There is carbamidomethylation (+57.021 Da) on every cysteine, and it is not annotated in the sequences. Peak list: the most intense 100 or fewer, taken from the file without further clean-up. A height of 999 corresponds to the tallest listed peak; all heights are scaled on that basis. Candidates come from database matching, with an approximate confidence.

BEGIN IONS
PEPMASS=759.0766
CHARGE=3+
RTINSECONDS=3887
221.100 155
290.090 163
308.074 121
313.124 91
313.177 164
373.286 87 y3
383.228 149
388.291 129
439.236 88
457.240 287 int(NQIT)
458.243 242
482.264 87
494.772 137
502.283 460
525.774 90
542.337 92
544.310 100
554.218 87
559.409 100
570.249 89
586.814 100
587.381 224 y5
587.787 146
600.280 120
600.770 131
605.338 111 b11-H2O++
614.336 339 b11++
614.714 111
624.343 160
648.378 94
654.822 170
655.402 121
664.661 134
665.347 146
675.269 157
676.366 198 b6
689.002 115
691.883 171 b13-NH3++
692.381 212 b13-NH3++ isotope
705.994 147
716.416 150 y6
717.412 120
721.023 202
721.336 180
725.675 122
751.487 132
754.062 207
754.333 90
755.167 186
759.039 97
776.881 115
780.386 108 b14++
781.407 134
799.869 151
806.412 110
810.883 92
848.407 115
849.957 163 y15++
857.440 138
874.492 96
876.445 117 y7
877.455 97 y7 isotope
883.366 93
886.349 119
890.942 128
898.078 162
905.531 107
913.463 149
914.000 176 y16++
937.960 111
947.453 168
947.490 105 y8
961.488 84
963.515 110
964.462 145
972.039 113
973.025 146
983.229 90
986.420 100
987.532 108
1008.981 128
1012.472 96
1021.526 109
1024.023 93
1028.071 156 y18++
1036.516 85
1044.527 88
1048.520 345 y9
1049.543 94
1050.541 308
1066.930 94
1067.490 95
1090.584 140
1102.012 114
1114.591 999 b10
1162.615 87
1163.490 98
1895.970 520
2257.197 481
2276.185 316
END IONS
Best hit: GYLDKVPVNQITACEDVILK [0.99]
Modifications: only the fixed ones | Molecular formula: C101H167N25O32S | Theoretical neutral mass: 2274.1930 Da | Error: +6.6 ppm | Matched intensity: 26% | Bond coverage: 11 of 19 | Organism: Chlamydomonas reinhardtii | Stretches of unproven order: G1-Y2, L3-D4, P7-Q10, D16-V17, I18-K20

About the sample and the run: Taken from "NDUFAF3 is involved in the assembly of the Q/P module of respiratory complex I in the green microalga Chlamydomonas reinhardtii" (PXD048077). Sample: Chlamydomonas reinhardtii. The study asks how mitochondrial complex I, including the ferredoxin bridge and carbonic anhydrase domain, is assembled in Chlamydomonas reinhardtii, focusing on the assembly factor NDUFAF3. Mitochondria from a strain with C-terminally 3xFLAG-tagged NDUFAF3 were used for anti-FLAG immunoprecipitations, compared with wild-type mitochondria. Protein G immunoprecipitations with or without TYKY antibodies were also run, and interacting proteins were identified by mass spectrometry. Experimental condition: material: purified mitochondria; extract: immunoprecipitation eluate. Digestion protease: trypsin. Data acquired on Q Exactive.